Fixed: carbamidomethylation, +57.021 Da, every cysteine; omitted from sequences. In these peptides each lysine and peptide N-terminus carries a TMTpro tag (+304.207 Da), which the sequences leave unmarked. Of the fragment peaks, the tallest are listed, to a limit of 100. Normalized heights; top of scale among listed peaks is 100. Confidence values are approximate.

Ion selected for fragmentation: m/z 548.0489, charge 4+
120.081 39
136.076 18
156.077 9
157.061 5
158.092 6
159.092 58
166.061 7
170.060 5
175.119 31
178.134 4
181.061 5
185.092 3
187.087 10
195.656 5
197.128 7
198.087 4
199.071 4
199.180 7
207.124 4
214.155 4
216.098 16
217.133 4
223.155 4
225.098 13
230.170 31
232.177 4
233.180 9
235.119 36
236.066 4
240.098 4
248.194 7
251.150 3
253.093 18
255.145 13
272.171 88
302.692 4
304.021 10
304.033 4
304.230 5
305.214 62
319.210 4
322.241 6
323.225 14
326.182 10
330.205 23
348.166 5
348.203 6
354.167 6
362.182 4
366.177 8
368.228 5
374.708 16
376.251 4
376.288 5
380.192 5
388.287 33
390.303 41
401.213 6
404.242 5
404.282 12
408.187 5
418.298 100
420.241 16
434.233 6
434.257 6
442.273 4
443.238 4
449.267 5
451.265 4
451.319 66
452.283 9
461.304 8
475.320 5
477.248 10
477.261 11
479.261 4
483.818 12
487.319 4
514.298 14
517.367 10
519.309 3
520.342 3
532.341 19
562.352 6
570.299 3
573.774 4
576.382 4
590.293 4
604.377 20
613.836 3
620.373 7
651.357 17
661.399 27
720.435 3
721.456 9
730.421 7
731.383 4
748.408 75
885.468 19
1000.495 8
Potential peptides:
1. IWGSSQLIDHPHLEPR (prob. 0.99)
Modified residues: only the fixed ones
Molecular formula: C93[13C]7H154N26[15N]2O27
Precursor error: -2.2 ppm
Matched intensity: 58%
Bond coverage: 12 of 15
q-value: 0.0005
Species: Rattus norvegicus
Termini: one end was not made by the enzyme
Explained peaks:
b1: 418.298
y2: 272.171
y6: 748.408
intact tag: 305.214
imm W: 159.092
a1: 390.303
internal HP: 235.119
y1: 175.119
b3: 661.399
b2: 604.377
y7: 885.468
internal DH: 253.093
y5: 651.357
internal SQ: 216.098
y6 2+: 374.708
y4: 514.298
internal DH-CO: 225.098
y2-NH3: 255.145
internal PHLE: 477.248
y5 2+: 326.182
y8: 1000.495
internal IDH: 366.177
b4-H2O: 730.421
y1-NH3: 158.092
internal PHL: 348.203
y3: 401.213
y7-H2O 2+: 434.233
internal HLE: 380.192
internal HP-CO: 207.124
y7 2+: 443.238
internal HLE-H2O: 362.182
a2: 576.382
y6-NH3: 731.383
internal LIDH: 479.261
internal SQ-H2O: 198.087
internal HL-CO: 223.155
internal HL: 251.150
y10 2+: 613.836

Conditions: In terms of species, the sample is from Rattus norvegicus. Sample details: strain: Wistar (RjHan:WI), male; material: liver; fraction: 2. Proteolysis: trypsin. MS2 spectra: HCD, acquired on Q Exactive HF.